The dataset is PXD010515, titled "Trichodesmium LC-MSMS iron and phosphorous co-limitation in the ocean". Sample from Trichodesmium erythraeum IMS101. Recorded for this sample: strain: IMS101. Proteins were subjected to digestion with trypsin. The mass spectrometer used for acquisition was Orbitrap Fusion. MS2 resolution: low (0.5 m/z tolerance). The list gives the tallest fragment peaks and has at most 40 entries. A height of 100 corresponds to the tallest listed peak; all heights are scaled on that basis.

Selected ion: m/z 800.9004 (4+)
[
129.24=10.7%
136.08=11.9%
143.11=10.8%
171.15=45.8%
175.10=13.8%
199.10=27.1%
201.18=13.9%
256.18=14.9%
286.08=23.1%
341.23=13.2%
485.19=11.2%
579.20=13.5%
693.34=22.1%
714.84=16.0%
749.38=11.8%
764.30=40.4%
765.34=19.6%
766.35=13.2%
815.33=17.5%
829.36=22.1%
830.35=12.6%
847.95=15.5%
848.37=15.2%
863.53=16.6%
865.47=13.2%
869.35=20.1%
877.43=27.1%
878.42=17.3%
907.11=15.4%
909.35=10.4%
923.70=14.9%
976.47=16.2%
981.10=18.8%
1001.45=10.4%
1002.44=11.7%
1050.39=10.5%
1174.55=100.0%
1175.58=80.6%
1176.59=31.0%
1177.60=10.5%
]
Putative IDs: {"VVGIDLGTTNSC(cam)VAVM(ox)EGGKPTVIANAEGFR + a sodium ion in place of a proton (+21.982 Da) (site open)": 0.40, "something else": 0.60}
Measured neutral mass: 3199.572 Da
Fragment assignments: {"1174.55": "y11", "1175.58": "y11 isotope", "171.15": "a2", "764.30": "y7", "199.10": "b2", "877.43": "y8", "693.34": "y6", "765.34": "y7 isotope", "976.47": "y9", "256.18": "b3", "175.10": "y1", "579.20": "y5", "341.23": "a4", "749.38": "a8", "1001.45": "y29+++"}